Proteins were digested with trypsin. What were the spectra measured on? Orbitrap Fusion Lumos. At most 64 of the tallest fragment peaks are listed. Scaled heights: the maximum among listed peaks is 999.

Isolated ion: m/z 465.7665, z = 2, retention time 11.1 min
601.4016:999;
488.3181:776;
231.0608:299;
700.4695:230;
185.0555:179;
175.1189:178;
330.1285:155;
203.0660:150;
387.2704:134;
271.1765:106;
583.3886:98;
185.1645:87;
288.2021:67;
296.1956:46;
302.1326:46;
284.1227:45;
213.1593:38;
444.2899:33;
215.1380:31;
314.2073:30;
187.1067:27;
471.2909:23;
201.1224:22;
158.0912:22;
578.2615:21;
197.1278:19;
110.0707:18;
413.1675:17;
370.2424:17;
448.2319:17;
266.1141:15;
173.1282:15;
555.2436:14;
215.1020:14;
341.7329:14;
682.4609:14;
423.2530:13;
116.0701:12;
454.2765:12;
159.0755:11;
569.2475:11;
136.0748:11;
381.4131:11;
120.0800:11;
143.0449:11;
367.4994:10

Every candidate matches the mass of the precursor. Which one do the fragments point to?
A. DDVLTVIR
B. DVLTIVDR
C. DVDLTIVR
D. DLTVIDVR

Answer: A, DDVLTVIR. b and y ions matched in the spectrum: 8 for A, 2 for B, 6 for C and 1 for D.

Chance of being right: 99%
Peak assignments:
- y1-NH3, 158.0912
- internal TV-CO, 173.1282
- y1, 175.1189
- internal VL-CO, 185.1645
- internal DV-CO, 187.1067
- internal LT-H2O, 197.1278
- internal TV, 201.1224
- a2, 203.0660
- internal VL, 213.1593
- internal DV, 215.1020
- internal LT, 215.1380
- b2, 231.0608
- y2-NH3, 271.1765
- y2, 288.2021
- internal VLT-H2O, 296.1956
- a3, 302.1326
- internal VLT, 314.2073
- b3, 330.1285
- y6-H2O++, 341.7329
- y3-NH3, 370.2424
- y3, 387.2704
- y4-NH3, 471.2909
- y4, 488.3181
- y5-H2O, 583.3886
- y5, 601.4016
- y6-H2O, 682.4609
- y6, 700.4695